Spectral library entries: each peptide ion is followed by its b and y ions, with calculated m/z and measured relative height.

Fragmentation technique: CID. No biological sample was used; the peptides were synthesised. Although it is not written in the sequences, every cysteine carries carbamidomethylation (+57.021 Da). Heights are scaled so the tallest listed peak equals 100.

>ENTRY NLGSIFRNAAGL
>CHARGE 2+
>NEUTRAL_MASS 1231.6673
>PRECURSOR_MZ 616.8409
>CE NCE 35
189.123  7% [y2];
228.134  18% [b2];
260.160  11% [y3];
285.156  7% [b3];
331.198  2% [y4];
372.188  14% [b4];
394.724  1% [b7++];
445.241  6% [y5];
451.746  3% [b8++];
474.767  2% [y9++];
485.272  12% [b5];
487.264  29% [b9++];
503.277  19% [y10++];
522.783  100% [b10++];
551.294  58% [b11++];
559.819  18% [y11++];
601.342  17% [y6];
632.340  4% [b6];
748.410  60% [y7];
788.441  14% [b7];
861.494  25% [y8];
902.484  6% [b8];
948.526  13% [y9];
973.521  36% [b9];
1005.548  66% [y10];
1044.558  34% [b10];
1101.580  5% [b11]
$$$$

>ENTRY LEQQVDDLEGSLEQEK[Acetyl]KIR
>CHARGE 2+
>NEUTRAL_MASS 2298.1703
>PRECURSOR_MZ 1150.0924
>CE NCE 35
371.193  4% [b3];
416.298  5% [y3];
499.251  6% [b4];
586.404  18% [y4];
586.835  2% [y9++];
598.320  7% [b5];
615.346  6% [y10++];
679.867  2% [y11++];
713.346  6% [b6];
715.446  19% [y5];
736.409  5% [y12++];
793.923  9% [y13++];
828.373  14% [b7];
843.505  32% [y6];
851.436  5% [y14++];
900.971  7% [y15++];
941.457  9% [b8];
942.447  4% [b16++];
965.000  5% [y16++];
972.547  26% [y7];
1029.029  15% [y17++];
1070.500  10% [b9];
1085.631  34% [y8];
1093.550  3% [y18++];
1127.521  10% [b10];
1172.663  20% [y9];
1214.554  2% [b11];
1229.685  100% [y10];
1327.638  2% [b12];
1358.727  46% [y11];
1456.680  4% [b13];
1471.812  78% [y12];
1584.739  1% [b14];
1586.838  51% [y13];
1701.865  36% [y14];
1713.781  2% [b15];
1800.934  9% [y15];
1883.887  3% [b16]
$$$$

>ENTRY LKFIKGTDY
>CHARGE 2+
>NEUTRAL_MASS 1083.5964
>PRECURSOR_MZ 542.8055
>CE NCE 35
182.081  12% [y1];
242.186  22% [b2];
297.108  7% [y2];
389.255  11% [b3];
394.755  2% [b7++];
452.269  59% [b8++];
455.177  4% [y4];
486.263  23% [y8++];
502.339  9% [b4];
583.272  13% [y5];
630.434  7% [b5];
696.356  19% [y6];
788.503  3% [b7];
843.425  100% [y7];
903.530  34% [b8]
$$$$

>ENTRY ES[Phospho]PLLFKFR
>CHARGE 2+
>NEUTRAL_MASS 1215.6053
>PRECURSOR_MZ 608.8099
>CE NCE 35
175.119  1% [y1];
297.048  4% [b2];
322.187  7% [y2];
394.101  1% [b3];
412.263  1% [y6++];
450.282  23% [y3];
460.789  100% [y7++];
507.185  2% [b4];
521.754  3% [b8++];
544.289  8% [y8++];
597.351  16% [y4];
710.435  7% [y5];
767.338  2% [b6];
920.572  4% [y7]
$$$$

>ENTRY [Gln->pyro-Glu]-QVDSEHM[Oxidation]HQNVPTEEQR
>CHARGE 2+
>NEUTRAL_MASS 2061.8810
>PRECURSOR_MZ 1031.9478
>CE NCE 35
303.178  3% [y2];
432.220  3% [y3];
561.263  2% [y4];
619.300  2% [y10++];
652.770  1% [b11++];
662.310  3% [y5];
679.268  12% [b6];
692.817  2% [y11++];
759.363  100% [y6];
761.347  14% [y12++];
826.304  7% [b7];
858.432  15% [y7];
869.384  33% [y14++];
926.898  3% [y15++];
944.892  2% [b16++];
963.362  10% [b8];
972.474  19% [y8];
1091.421  8% [b9];
1100.533  15% [y9];
1205.464  10% [b10];
1237.592  19% [y10];
1304.532  41% [b11];
1384.627  7% [y11];
1631.675  3% [b14];
1760.718  4% [b15];
1888.777  2% [b16]
$$$$

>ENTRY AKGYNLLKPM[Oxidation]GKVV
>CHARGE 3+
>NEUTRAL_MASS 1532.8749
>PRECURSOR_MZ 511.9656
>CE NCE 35
200.139  11% [b2];
217.155  4% [y2];
257.161  1% [b3];
324.179  13% [b6++];
380.721  3% [b7++];
387.731  7% [y7++];
402.271  3% [y4];
420.224  4% [b4];
444.769  10% [b8++];
493.295  10% [b9++];
500.815  57% [y9++];
534.267  2% [b5];
549.307  2% [y5];
557.836  17% [y10++];
566.813  2% [b10++];
595.324  7% [b11++];
639.368  13% [y11++];
646.359  20% [y6];
647.351  13% [b6];
659.371  40% [b12++];
667.879  100% [y12++];
708.905  38% [b13++];
731.926  3% [y13++];
760.435  13% [b7];
774.454  7% [y7];
887.538  3% [y8];
888.530  8% [b8]
$$$$

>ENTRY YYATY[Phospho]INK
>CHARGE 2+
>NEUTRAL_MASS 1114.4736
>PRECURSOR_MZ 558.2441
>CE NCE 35
261.156  1% [y2];
327.134  30% [b2];
374.240  2% [y3];
395.181  2% [y6++];
398.171  9% [b3];
476.712  2% [y7++];
499.219  3% [b4];
617.269  7% [y4];
718.317  23% [y5];
742.248  2% [b5];
789.354  100% [y6];
855.332  3% [b6];
952.418  5% [y7];
969.375  3% [b7]
$$$$

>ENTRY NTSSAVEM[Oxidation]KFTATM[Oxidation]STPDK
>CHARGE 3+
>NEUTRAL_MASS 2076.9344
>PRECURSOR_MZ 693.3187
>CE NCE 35
216.098  8% [b2];
262.140  5% [y2];
303.130  3% [b3];
359.193  35% [y3];
390.162  3% [b4];
398.181  8% [y7++];
433.700  6% [y8++];
460.240  25% [y4];
461.199  10% [b5];
482.724  5% [b9++];
484.224  6% [y9++];
547.272  25% [y5];
556.258  10% [b10++];
557.758  5% [y10++];
560.267  13% [b6];
606.782  19% [b11++];
621.805  10% [y11++];
642.300  10% [b12++];
759.844  21% [y13++];
766.342  10% [b14++];
795.355  22% [y7];
809.858  57% [b15++];
836.345  6% [b8];
844.897  17% [y15++];
860.382  32% [b16++];
866.392  21% [y8];
888.413  38% [y16++];
908.908  3% [b17++];
931.929  100% [y17++];
964.440  5% [b9];
966.422  8% [b18++];
967.440  24% [y9];
982.453  3% [y18++];
1111.509  5% [b10];
1114.509  3% [y10];
1212.557  5% [b11];
1283.594  3% [b12]
$$$$

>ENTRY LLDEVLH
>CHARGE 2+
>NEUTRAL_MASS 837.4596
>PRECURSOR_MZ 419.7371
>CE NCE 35
156.077  2% [y1];
227.175  30% [b2];
269.161  2% [y2];
342.202  5% [b3];
363.195  2% [y6++];
368.229  3% [y3];
471.245  1% [b4];
497.272  5% [y4];
570.313  1% [b5];
612.299  100% [y5];
725.383  6% [y6]
$$$$

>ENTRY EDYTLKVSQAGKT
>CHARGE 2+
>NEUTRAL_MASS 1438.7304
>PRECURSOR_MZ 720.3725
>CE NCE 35
245.077  4% [b2];
248.160  4% [y2];
296.158  2% [y6++];
305.182  4% [y3];
376.219  6% [y4];
408.140  6% [b3];
409.740  2% [y8++];
466.282  4% [y9++];
468.737  30% [b8++];
504.278  13% [y5];
509.188  6% [b4];
516.806  6% [y10++];
532.767  4% [b9++];
568.285  2% [b10++];
591.310  34% [y6];
596.796  6% [b11++];
598.338  100% [y11++];
622.272  13% [b5];
655.851  30% [y12++];
660.843  55% [b12++];
690.378  38% [y7];
750.367  2% [b6];
818.473  43% [y8];
849.435  23% [b7];
931.557  19% [y9];
936.467  13% [b8];
1032.605  15% [y10];
1064.526  13% [b9];
1135.563  17% [b10];
1192.584  21% [b11];
1195.668  2% [y11]
$$$$

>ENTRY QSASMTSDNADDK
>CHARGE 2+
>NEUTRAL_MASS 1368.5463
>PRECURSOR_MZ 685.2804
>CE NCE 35
262.140  3% [y2];
287.135  2% [b3];
339.140  6% [y6++];
374.167  1% [b4];
377.167  4% [y3];
448.204  1% [y4];
498.701  1% [y9++];
505.208  2% [b5];
542.217  3% [y10++];
562.247  6% [y5];
577.735  5% [y11++];
606.255  2% [b6];
621.251  14% [y12++];
677.274  100% [y6];
764.306  21% [y7];
808.314  2% [b8];
865.353  39% [y8];
996.394  11% [y9];
1083.426  16% [y10];
1108.421  3% [b11];
1154.463  6% [y11];
1223.448  4% [b12];
1241.495  1% [y12]
$$$$